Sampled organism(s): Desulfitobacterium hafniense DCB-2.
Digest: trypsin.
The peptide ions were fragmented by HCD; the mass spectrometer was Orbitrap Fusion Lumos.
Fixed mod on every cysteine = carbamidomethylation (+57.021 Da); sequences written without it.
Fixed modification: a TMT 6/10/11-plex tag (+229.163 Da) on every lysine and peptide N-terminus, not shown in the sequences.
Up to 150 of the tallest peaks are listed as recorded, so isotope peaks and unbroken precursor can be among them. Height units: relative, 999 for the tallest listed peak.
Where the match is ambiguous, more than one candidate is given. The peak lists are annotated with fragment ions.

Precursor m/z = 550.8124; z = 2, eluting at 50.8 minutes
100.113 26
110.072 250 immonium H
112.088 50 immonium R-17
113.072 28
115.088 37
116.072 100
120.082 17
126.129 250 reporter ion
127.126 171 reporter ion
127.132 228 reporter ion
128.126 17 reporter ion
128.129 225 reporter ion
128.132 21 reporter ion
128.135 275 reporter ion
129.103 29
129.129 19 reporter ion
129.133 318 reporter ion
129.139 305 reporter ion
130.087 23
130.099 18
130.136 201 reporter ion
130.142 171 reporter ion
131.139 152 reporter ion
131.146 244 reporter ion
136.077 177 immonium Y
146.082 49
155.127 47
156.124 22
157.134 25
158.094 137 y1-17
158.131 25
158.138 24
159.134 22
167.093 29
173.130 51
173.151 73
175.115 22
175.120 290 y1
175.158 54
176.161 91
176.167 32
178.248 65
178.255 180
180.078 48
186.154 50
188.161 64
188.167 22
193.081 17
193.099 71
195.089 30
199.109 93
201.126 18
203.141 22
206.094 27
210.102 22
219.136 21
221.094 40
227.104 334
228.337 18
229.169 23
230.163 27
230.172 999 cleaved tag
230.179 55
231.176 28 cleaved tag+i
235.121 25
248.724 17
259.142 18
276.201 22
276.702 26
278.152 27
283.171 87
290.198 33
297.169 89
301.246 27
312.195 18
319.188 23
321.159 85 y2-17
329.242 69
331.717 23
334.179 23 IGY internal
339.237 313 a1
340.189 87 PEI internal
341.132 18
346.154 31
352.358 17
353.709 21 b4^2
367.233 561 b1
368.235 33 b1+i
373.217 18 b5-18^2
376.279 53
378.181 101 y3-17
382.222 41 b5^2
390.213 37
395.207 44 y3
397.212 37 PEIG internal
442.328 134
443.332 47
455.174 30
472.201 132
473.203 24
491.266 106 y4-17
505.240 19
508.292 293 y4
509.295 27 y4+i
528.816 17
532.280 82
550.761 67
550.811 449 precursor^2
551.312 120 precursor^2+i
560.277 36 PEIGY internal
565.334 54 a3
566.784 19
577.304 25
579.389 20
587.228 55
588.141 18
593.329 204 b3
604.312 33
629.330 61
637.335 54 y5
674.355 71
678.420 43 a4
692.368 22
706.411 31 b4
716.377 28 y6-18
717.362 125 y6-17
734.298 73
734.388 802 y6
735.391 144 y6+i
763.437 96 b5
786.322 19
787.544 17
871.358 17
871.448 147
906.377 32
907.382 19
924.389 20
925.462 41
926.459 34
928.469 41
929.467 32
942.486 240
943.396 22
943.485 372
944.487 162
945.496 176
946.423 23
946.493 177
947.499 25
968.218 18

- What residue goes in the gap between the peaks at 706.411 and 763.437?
  Subtraction gives 57.026, which matches the residue mass of glycine (G) (57.021).

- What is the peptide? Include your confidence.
  HPEIGYR (confidence 99%)

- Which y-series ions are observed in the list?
  y1, y3, y4, y5 and y6.